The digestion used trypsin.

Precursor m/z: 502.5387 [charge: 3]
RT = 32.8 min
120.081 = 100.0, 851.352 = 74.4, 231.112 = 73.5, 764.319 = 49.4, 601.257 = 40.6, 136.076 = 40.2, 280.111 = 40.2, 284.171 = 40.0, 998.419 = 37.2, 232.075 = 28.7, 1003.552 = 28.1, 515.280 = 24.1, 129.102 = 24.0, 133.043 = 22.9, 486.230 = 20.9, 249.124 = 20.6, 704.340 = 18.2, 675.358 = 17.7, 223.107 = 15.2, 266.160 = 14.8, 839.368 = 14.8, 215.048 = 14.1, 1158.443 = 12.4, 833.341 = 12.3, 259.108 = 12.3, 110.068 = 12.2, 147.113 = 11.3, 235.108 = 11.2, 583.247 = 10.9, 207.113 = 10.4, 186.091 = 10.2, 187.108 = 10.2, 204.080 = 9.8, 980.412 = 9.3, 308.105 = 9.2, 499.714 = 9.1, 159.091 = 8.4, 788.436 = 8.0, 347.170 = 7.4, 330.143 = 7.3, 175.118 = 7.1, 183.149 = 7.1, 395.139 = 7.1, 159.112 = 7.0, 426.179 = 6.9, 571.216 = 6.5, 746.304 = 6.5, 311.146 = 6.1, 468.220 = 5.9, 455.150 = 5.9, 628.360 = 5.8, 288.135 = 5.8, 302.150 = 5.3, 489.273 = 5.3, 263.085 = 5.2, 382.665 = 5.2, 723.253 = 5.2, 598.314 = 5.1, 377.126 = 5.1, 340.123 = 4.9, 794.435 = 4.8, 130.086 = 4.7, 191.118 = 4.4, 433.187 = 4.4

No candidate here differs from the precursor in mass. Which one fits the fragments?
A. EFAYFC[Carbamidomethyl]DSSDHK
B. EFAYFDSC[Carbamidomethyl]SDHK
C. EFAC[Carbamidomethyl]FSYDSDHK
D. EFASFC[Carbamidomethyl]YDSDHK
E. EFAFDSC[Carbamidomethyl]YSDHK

C, sequence EFAC[Carbamidomethyl]FSYDSDHK.

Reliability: very high
Fragment annotation: 120.081 (imm(F)), 129.102 (y1-H2O+), 130.086 (y1-NH3+), 133.043 (imm(C(cam))), 136.076 (imm(Y)), 147.113 (y1+), 204.080 (int. AC[Carbamidomethyl]-CO), 232.075 (int. AC[Carbamidomethyl]), 235.108 (y4-NH3++), 249.124 (a2+), 259.108 (b2-H2O+), 266.160 (y2-H2O+), 280.111 (int. C[Carbamidomethyl]F-CO), 284.171 (y2+), 308.105 (int. C[Carbamidomethyl]F), 330.143 (b3-H2O+), 340.123 (int. SDH), 377.126 (int. C[Carbamidomethyl]FS-H2O), 382.665 (y6++), 395.139 (int. C[Carbamidomethyl]FS), 426.179 (y7++), 455.150 (int. DSDH), 468.220 (y4-H2O+), 486.230 (y4+), 499.714 (y8++), 571.216 (y9-NH3++), 583.247 (y5-H2O+), 601.257 (y5+), 746.304 (y6-H2O+), 764.319 (y6+), 833.341 (y7-H2O+), 851.352 (y7+), 980.412 (y8-H2O+), 998.419 (y8+), 1158.443 (y9+)